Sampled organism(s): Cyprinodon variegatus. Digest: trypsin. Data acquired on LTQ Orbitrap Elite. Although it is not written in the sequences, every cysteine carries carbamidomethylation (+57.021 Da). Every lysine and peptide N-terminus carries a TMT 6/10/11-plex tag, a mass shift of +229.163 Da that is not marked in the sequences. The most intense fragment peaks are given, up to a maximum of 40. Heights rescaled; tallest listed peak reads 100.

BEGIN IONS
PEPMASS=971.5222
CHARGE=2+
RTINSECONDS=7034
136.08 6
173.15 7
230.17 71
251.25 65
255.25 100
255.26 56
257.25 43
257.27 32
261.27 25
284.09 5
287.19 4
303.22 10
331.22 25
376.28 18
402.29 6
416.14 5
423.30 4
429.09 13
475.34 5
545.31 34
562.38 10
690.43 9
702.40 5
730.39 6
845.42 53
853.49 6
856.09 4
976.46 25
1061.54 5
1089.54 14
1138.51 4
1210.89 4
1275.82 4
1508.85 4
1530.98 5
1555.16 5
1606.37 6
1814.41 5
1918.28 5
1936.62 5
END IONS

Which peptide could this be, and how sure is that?
  TVDGQDMLYQSVK: confident, 99%

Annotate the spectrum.
136.08 imm(Y), 230.17 cleaved tag, 303.22 a1, 331.22 b1, 376.28 y1, 402.29 a2, 416.14 int DGQD, 475.34 y2, 545.31 b3, 562.38 y3, 690.43 y4, 702.40 a5, 730.39 b5, 845.42 b6, 853.49 y5, 976.46 b7, 1061.54 a8, 1089.54 b8

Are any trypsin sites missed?
Missed sites: 0.

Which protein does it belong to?
AP complex subunit beta (A0A3Q2E595), residues 928 to 940; number of other genes with the same peptide: 3.

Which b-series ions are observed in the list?
b1, b3, b5, b6, b7 and b8.

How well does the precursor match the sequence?
The calculated value is m/z 971.5214, and the resulting error is +0.8 ppm.